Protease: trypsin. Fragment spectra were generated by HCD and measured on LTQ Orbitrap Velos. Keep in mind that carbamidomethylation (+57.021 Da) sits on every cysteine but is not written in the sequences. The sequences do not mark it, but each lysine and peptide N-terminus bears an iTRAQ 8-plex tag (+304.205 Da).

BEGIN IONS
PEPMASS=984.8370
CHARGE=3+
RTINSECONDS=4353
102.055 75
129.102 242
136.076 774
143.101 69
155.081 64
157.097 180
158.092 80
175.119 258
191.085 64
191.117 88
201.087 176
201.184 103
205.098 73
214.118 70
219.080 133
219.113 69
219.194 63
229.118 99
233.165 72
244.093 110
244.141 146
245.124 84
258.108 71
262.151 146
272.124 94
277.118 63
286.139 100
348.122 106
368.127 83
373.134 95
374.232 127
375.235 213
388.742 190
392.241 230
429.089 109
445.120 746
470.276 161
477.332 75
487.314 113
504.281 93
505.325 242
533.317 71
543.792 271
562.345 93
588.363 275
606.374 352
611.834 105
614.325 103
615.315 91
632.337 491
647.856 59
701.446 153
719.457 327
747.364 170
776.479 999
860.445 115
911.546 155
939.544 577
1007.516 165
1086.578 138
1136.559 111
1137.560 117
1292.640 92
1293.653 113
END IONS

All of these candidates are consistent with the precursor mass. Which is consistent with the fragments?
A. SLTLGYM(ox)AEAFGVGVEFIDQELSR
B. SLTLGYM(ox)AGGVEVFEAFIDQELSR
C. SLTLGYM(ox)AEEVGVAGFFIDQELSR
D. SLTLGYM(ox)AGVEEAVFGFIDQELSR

A fits best. Matched b and y fragment ions: 17 for A, 15 for B, 15 for C and 15 for D.

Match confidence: 0.99
Interpreted peaks:
mz,ion
175.119,y1
262.151,y2
375.235,y3
504.281,y4
632.337,y5
747.364,y6
860.445,y7
1007.516,y8
1136.559,y9
1292.640,y11
392.241,b1
505.325,b2
606.374,b3
719.457,b4
776.479,b5
939.544,b6
1086.578,b7
158.092,y1-NH3
244.141,y2-H2O
245.124,y2-NH3
614.325,y5-H2O
615.315,y5-NH3
487.314,b2-H2O
588.363,b3-H2O
701.446,b4-H2O
477.332,a2
911.546,a6
129.102,int(GV-CO)
157.097,int(GV)
191.085,int(M(ox)A-CO)
191.117,int(AF-CO)
201.087,int(AE)
205.098,int(FG)
214.118,int(GVG)
219.080,int(M(ox)A)
219.113,int(AF)
229.118,int(VE)
244.093,int(DQ)
258.108,int(QE)
272.124,int(AEA)
277.118,int(EF)
286.139,int(GVE)
348.122,int(M(ox)AE)
368.127,int(GYM(ox))
373.134,int(DQE)
102.055,imm E
136.076,imm Y
1137.560,y9 iso1
1293.653,y11 iso1